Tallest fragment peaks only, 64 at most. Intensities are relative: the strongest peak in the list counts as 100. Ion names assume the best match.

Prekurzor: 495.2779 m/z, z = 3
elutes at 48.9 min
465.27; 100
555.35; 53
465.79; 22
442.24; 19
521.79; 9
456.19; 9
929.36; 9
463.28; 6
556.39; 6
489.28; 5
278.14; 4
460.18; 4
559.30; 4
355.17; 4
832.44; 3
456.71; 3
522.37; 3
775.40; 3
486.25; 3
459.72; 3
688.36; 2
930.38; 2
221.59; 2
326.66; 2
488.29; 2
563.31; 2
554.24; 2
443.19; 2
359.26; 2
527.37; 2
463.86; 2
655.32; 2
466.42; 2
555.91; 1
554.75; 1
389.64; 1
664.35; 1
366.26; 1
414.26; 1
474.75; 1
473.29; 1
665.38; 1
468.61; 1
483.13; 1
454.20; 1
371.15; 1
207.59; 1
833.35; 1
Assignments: y4 at 488.29, y5 +A at 559.30, y6 +E at 688.36, y7 +S at 775.40, y8 +G at 832.44, y9 +P at 929.36, y9(2+) at 465.27, y10(2+) +L at 521.79, b1 +(tmtpro)-H at 442.24, b1(2+) at 221.59, b2 +L at 555.35, b2(2+) at 278.14, b3(2+) +P at 326.66, b4(2+) +G at 355.17, b6(2+) +SE at 463.28, b8(2+) +AE at 563.31, y9-H2O(2+) at 456.19, b1+i at 443.19, y8+i at 833.35, y9+i at 930.38
Suggested sequence: (tmtpro)-HLPGSEAEIAR
Confidence: 99%
Close rivals: none
Theoretical neutral mass: 1482.8115 Da | Backbone bonds with an ion: 8 of 10 | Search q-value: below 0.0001 | Protein match: Polyketide cyclase (KY5_6658, A0A291QJJ2) | Position in protein: 10-20 | Species: Streptomyces formicae | Neutral mass: 1482.812 Da | Order taken from the database: I9-R11

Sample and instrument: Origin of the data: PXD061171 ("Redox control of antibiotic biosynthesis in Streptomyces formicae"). The material is from Streptomyces formicae. Recorded for this sample: material: whole-cell biomass; medium: SFM agar; time: 5 days growth. The digest was prepared with trypsin. Fragmentation: CID; instrument: Orbitrap Eclipse. MS2 resolution: low (0.5 m/z tolerance).